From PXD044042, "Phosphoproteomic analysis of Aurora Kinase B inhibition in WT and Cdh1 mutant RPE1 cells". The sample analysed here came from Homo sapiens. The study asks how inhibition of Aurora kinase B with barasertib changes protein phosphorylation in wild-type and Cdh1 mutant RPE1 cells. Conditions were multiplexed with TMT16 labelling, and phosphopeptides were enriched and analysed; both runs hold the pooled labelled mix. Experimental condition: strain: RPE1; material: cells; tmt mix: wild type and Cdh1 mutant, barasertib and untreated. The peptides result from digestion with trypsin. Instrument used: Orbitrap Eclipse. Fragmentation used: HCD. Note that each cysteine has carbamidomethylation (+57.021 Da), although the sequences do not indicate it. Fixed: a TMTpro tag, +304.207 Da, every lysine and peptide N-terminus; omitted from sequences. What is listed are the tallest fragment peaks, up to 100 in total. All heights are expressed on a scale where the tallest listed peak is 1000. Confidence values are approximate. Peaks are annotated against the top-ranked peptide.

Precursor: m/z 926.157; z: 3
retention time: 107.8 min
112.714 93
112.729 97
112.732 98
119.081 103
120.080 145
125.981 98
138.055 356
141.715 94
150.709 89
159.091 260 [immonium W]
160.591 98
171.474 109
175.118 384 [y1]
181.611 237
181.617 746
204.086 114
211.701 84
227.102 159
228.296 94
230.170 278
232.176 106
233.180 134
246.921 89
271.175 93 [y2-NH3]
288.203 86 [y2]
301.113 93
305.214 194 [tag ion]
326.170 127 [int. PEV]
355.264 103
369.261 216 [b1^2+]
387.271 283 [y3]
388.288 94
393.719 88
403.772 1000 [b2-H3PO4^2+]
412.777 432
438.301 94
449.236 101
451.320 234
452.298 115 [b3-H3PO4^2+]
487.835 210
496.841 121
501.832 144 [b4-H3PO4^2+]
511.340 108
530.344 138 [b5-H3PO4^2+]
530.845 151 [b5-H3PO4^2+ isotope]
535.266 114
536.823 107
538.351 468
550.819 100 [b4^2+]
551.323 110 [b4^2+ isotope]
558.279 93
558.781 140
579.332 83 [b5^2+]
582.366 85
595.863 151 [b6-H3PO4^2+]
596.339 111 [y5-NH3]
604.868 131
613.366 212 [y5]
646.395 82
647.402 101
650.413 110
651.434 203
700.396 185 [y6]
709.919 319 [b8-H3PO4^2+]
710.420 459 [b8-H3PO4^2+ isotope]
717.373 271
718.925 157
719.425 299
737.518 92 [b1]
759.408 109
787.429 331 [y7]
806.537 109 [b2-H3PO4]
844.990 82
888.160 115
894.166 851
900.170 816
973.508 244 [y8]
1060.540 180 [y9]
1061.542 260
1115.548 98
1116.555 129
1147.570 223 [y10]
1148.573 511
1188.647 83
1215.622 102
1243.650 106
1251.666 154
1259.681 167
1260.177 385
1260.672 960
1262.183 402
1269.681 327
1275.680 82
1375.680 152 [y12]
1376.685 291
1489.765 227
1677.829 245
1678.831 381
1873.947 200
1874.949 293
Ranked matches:
- KS[Phospho]PVGMLDLSSWSSPEVLR: almost certain
Modified residues: phosphorylation on S2
Explained intensity: 30%
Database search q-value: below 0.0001
Protein: Pericentrin (PCNT, O95613)
Location: 2213-2231
Organism: Homo sapiens
Observed mass: 2775.449 Da